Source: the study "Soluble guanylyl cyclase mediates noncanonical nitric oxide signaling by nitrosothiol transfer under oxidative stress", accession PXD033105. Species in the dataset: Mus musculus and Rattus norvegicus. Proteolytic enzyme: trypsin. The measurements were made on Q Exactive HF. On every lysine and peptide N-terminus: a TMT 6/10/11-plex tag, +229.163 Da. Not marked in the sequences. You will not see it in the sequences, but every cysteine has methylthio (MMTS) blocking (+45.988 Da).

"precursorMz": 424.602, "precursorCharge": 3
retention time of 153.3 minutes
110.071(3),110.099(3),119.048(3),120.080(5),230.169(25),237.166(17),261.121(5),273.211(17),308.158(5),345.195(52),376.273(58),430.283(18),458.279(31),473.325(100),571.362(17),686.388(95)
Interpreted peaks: y1 +K (376.273), y2 +P (473.325), y2²⁺ (237.166), b1 +D (345.195), b2 +I (458.279), b3 +I (571.362), b4 +D (686.388), a2 (430.283), intact tag (230.169)
Putative IDs:
  DIIDIPK (confidence 0.99)
Modified residues: only the fixed ones; Formula: C53[13C]8H104N10[15N]2O16; Share of listed intensity explained: 91%; Bond coverage: 6 of 6; Neutral mass: 1270.784 Da; Order not fixed by the main ion series: none